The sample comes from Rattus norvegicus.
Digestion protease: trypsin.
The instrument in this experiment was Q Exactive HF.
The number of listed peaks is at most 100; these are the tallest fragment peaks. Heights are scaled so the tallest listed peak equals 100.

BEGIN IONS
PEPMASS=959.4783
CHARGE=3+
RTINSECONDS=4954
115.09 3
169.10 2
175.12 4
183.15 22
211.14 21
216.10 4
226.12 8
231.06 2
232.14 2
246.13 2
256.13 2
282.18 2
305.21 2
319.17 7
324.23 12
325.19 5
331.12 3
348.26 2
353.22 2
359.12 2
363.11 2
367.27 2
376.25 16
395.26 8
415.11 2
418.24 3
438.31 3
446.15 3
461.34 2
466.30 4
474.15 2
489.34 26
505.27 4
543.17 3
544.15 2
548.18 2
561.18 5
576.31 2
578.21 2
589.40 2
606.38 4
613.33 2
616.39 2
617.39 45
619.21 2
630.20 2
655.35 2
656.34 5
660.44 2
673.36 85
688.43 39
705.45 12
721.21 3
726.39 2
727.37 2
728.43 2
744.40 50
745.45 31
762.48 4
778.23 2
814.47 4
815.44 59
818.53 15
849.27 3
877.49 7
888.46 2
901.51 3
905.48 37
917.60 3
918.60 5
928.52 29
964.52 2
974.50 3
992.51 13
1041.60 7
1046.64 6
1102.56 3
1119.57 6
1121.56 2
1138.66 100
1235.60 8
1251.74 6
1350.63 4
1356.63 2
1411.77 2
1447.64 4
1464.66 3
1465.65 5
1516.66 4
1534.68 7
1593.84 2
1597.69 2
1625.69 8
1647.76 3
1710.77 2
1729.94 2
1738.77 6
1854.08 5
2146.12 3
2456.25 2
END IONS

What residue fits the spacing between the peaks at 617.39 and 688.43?
Subtraction gives 71.04, which matches the residue mass of alanine (A) (71.04).

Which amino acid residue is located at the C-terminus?
Arginine, symbol R.

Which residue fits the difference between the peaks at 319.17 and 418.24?
That is a gap of 99.07, so it matches valine (V) (residue mass 99.07).

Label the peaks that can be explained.
internal AP at 169.10; y1 at 175.12; internal LP-CO at 183.15; internal LP at 211.14; internal SQ at 216.10; internal DD at 231.06; y2 at 232.14; internal PAS at 256.13; tag ion at 305.21; y3 at 319.17; internal LPL at 324.23; internal SQD at 331.12; a1 at 348.26; internal LAAP at 353.22; internal QDD at 359.12; b1 at 376.25; internal PLLA at 395.26; y4 at 418.24; internal SQDD at 446.15; a2 at 461.34; internal PLLAA at 466.30; internal QDDD at 474.15; b2 at 489.34; y5 at 505.27; y6 at 576.31; a3 at 589.40; b3 at 617.39; y7-H2O at 655.35; y7-NH3 at 656.34; a4 at 660.44; y7 at 673.36; b4 at 688.43; y8-H2O at 726.39; y8-NH3 at 727.37; b5-NH3 at 728.43; y8 at 744.40; b5 at 745.45; y9 at 815.44; a6 at 877.49; b6-NH3 at 888.46; b6 at 905.48; y10 at 928.52; a7 at 964.52; b7-H2O at 974.50; b7 at 992.51; y11 at 1041.60; b8-H2O at 1102.56; y12 at 1138.66; b9 at 1235.60; y13 at 1251.74; b10 at 1350.63; y14 at 1411.77; b11-H2O at 1447.64; b11 at 1465.65; a12 at 1597.69; b12 at 1625.69; a13 at 1710.77; b13 at 1738.77

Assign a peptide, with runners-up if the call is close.
(tmtpro)-AIQAGC(cam)SQDDDC(cam)LPLLAAPASVSGR
Confidence: 99%
Close rivals: none in contention

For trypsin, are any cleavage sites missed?
No.

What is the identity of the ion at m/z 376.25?
The identity of the m/z 376.25 peak is b1: the first residue (A), charge 1+.

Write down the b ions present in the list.
b1, b2, b3, b4, b5, b6, b7, b9, b10, b11, b12 and b13.